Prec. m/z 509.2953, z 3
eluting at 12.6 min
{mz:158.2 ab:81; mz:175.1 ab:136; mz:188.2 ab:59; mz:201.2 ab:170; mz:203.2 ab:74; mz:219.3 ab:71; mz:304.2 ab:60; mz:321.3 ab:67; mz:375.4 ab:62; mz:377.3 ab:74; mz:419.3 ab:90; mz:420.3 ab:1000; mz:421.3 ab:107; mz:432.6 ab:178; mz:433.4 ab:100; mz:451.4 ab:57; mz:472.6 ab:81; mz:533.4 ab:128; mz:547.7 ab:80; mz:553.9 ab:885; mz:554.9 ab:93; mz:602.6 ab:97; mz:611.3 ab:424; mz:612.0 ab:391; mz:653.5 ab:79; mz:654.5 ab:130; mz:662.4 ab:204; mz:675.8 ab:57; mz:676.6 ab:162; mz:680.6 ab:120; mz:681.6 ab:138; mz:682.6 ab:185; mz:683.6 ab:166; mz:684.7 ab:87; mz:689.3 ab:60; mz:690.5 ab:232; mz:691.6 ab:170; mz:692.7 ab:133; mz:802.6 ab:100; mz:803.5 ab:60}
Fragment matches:
mz,ion
175.1,y1
304.2,y2
553.9,y6^2
420.3,b1
533.4,b2
662.4,b3
612.0,b5^2
676.6,b6^2
158.2,y1-NH3
421.3,b1 isotope
Match: (+304.21)-DLEK(+304.21)QER
Certainty: very strong
PTMs: an iTRAQ 8-plex tag on the N-terminus and an iTRAQ 8-plex tag on K4 | Share of listed intensity explained: 47% | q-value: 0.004 | Order not fixed by the main ion series: K4-Q5

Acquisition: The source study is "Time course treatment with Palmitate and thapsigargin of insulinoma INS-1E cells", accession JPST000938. This sample is of Rattus rattus origin. Conditions of this sample: material: INS-1E insulinoma cells; strain: INS-1E. Proteins were subjected to digestion with trypsin. For these measurements the instrument was LTQ Orbitrap Velos and fragmentation was done by CID. Low-resolution MS/MS; allow 0.5 m/z on fragment masses.